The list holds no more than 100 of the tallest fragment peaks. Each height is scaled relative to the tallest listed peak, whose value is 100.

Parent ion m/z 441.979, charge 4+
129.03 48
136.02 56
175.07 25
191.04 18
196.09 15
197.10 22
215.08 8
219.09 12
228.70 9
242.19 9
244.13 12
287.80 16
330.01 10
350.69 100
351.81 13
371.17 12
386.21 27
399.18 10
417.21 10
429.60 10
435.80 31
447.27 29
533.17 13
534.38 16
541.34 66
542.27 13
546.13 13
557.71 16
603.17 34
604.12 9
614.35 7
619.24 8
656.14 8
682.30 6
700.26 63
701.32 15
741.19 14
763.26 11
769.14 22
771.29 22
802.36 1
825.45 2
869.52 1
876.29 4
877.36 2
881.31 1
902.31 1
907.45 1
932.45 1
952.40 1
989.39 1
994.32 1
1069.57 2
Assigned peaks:
175.07,y1
417.21,y3
546.13,y4
603.17,y5
700.26,y6
350.69,y6^2
771.29,y7
386.21,y7^2
902.31,y8
989.39,y9
242.19,b2
371.17,b3
994.32,b8
533.17,b9^2
399.18,y3-H2O
682.30,y6-H2O
619.24,a5
136.02,Imm-Y
604.12,y5+i
701.32,y6+i
Peptide: LKEIYESMAPGENKR - confident
PTMs: none
Molecular formula: C76H125N21O25S
Theoretical neutral mass: 1763.8876 Da
Intensity explained: 50%
Bond coverage: 10 of 14
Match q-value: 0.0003
Observed mass: 1763.887 Da

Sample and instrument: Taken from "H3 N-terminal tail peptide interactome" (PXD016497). Material from Xenopus laevis was analysed. Sample conditions: material: egg extract; extract: biotinylated H3.3 N-terminal tail peptide pull-down, streptavidin beads. Protein cleavage by trypsin. The mass spectrometer used was Orbitrap Fusion, with HCD as the fragmentation method. Fragment masses are of low resolution, good to about 0.5 m/z.